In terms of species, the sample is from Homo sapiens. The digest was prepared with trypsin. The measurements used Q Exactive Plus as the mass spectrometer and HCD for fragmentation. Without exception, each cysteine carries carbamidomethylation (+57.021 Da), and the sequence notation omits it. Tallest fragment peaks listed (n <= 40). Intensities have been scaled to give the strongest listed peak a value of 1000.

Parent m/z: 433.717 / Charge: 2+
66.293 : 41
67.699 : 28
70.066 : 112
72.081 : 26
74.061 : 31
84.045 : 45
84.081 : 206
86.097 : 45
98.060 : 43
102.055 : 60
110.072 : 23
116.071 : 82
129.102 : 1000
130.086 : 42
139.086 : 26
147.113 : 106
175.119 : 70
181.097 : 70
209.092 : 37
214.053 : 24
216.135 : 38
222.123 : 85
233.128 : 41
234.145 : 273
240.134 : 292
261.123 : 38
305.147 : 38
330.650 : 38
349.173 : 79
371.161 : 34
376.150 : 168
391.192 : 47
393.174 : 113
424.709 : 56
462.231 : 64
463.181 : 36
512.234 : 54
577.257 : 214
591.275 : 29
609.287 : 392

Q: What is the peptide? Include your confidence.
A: {"EKPYDSK": "high, 99%"}

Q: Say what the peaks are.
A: 70.066: imm. P | 84.045: imm. E-H2O | 84.081: imm. K-NH3 | 102.055: a1+ | 129.102: y1-H2O+ | 130.086: y1-NH3+ | 147.113: y1+ | 216.135: y2-H2O+ | 234.145: y2+ | 240.134: b2-H2O+ | 305.147: y5++ | 349.173: y3+ | 376.150: PYD internal | 424.709: parent-H2O++ | 463.181: PYDS internal | 512.234: y4+ | 591.275: y5-H2O+ | 609.287: y5+